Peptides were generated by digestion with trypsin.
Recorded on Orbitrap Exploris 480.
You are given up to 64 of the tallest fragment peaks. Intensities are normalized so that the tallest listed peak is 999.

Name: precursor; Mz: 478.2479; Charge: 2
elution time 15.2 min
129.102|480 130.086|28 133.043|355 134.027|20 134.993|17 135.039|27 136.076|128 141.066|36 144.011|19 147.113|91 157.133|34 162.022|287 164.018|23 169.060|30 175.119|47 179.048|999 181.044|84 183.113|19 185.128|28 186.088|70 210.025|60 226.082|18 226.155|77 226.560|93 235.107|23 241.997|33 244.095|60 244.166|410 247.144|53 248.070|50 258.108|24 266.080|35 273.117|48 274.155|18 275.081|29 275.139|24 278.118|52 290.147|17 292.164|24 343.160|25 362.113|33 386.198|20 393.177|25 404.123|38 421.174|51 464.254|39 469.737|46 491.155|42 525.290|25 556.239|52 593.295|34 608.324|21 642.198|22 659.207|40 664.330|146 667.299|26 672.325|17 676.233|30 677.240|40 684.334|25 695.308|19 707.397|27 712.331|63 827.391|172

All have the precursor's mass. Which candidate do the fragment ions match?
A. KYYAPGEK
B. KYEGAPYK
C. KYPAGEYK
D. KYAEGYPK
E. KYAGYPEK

Answer: D

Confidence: near certain, 99%
Marked peaks: y1-H2O 129.102, y2 244.166, y7 827.391, y6 664.330, imm. Y 136.076, y1 147.113, y2-H2O 226.155, b6 712.331, int(YAEG) 421.174, p-NH3 2+ 469.737, y4 464.254, y5 593.295, y1-NH3 130.086, a6 684.334, b2 292.164, b5 2+ 275.139, int(AEG) 258.108, b6-NH3 695.308, b2-H2O 274.155